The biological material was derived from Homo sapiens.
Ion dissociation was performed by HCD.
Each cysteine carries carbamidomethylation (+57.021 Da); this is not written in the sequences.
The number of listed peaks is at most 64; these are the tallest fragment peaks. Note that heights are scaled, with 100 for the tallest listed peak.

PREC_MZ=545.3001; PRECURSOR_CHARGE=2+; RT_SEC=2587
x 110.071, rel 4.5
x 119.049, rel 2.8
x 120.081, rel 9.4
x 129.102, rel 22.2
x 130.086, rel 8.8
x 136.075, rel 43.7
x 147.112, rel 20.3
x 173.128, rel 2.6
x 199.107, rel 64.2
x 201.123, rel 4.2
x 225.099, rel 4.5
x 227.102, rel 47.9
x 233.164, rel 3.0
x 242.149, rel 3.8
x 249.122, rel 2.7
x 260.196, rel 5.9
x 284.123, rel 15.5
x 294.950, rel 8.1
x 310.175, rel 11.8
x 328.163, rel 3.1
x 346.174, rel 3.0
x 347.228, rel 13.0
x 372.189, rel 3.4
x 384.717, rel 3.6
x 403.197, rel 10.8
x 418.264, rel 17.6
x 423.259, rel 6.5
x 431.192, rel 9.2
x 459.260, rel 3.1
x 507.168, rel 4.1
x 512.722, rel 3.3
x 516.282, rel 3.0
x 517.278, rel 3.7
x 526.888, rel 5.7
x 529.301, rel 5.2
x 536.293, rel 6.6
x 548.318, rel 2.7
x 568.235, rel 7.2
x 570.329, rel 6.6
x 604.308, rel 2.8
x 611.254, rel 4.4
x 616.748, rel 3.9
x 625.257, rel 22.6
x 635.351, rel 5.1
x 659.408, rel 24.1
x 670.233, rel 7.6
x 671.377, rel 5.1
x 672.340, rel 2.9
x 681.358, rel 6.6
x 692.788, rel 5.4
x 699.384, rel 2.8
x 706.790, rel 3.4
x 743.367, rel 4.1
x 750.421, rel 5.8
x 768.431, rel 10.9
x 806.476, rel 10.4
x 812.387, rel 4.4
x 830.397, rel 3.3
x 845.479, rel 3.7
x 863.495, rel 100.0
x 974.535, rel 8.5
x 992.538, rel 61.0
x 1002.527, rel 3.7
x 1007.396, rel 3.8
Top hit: PEGFLQASLK
P(correct): 0.99
PTMs: none
Chemical formula: C50H80N12O15
Error: -0.9 ppm
Explained intensity: 68%
Cleavages seen: 8 of 9
Protein: Rho guanine nucleotide exchange factor 7 (ARHGEF7, Q14155)
Residues: 27-36
Organism: Homo sapiens
Residues whose order the peaks leave open: L5-Q6
Fragment ions: 147.112: y1, 260.196: y2, 347.228: y3, 418.264: y4, 659.408: y6, 806.476: y7, 863.495: y8, 992.538: y9, 227.102: b2, 284.123: b3, 431.192: b4, 672.340: b6, 743.367: b7, 830.397: b8, 129.102: y1-H2O, 130.086: y1-NH3, 529.301: y5-NH3, 845.479: y8-H2O, 974.535: y9-H2O, 812.387: b8-H2O, 199.107: a2, 403.197: a4, 536.293: prec-H2O^2, 173.128: int(SL-CO), 201.123: int(SL), 242.149: int(LQ), 120.081: immonium F